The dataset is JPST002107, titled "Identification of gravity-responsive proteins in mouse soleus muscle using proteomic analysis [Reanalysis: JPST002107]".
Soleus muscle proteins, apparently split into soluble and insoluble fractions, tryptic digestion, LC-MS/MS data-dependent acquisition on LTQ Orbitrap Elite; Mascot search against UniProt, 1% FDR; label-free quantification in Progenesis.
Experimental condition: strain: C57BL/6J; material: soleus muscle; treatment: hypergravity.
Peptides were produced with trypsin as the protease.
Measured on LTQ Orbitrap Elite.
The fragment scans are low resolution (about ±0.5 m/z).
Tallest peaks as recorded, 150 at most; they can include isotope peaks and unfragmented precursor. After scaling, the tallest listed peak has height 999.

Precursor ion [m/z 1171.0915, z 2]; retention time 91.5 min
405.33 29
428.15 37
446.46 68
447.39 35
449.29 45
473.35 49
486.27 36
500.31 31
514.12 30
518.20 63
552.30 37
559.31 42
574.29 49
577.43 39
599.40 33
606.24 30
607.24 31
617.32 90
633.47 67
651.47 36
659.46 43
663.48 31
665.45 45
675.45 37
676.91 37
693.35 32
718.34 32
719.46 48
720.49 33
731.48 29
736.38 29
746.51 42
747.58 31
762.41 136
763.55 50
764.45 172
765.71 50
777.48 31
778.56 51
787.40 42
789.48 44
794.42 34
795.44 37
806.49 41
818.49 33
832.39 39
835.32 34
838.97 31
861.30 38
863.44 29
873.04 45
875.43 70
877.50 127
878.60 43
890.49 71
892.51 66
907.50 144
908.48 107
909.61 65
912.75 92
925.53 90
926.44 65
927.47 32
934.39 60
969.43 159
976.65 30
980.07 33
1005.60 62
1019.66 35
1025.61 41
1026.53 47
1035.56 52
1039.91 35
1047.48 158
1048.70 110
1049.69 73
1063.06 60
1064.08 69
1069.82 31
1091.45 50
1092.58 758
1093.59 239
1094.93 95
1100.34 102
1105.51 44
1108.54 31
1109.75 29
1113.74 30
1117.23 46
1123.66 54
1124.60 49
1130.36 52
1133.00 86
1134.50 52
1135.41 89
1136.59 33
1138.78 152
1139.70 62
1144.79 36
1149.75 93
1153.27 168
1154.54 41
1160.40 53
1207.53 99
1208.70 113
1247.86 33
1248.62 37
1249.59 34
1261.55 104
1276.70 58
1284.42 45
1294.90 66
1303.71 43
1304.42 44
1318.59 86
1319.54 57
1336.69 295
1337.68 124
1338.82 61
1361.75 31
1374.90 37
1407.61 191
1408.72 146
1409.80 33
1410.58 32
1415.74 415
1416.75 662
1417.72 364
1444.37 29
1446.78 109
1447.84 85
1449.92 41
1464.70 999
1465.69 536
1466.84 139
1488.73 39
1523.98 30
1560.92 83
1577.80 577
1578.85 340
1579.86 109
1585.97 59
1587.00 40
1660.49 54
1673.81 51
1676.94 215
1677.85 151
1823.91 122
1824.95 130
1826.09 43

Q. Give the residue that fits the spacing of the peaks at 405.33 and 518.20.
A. Measured gap 112.87 versus residue mass 113.08: a match to leucine or isoleucine (L/I).

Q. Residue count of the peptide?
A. Number of residues: 22.

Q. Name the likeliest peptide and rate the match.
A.
* AAFDIFVLGAEDGC[Carbamidomethyl]ISTKELGK	99%

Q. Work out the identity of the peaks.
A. 405.33 (b4); 500.31 (b5-H2O); 518.20 (b5); 574.29 (y5); 665.45 (b6); 675.45 (y6); 736.38 (a7); 762.41 (y7); 763.55 (y7 13C); 764.45 (b7); 877.50 (b8); 878.60 (b8 13C); 912.75 (y17²⁺); 1005.60 (b10); 1035.56 (y9); 1092.58 (y10); 1093.59 (y10 13C); 1100.34 (y20²⁺); 1134.50 (b11); 1207.53 (y11); 1318.59 (y12-H2O); 1336.69 (y12); 1337.68 (y12 13C); 1407.61 (y13); 1408.72 (y13 13C); 1446.78 (y14-H2O); 1447.84 (y14-H2O 13C); 1464.70 (y14); 1465.69 (y14 13C); 1577.80 (y15); 1578.85 (y15 13C); 1676.94 (y16); 1677.85 (y16 13C); 1823.91 (y17); 1824.95 (y17 13C)

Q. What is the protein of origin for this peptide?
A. Troponin C, slow skeletal and cardiac muscles (Tnnc1, P19123), residues 22 to 43.

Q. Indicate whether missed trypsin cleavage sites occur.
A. Uncut after K18; total 1.

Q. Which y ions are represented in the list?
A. y5, y6, y7, y9, y10, y11, y12, y13, y14, y15, y16, y17 and y20.

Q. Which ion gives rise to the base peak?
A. m/z 1464.70 is due to y14, that is, the last 14 residues (GAEDGCISTKELGK), charge 1+.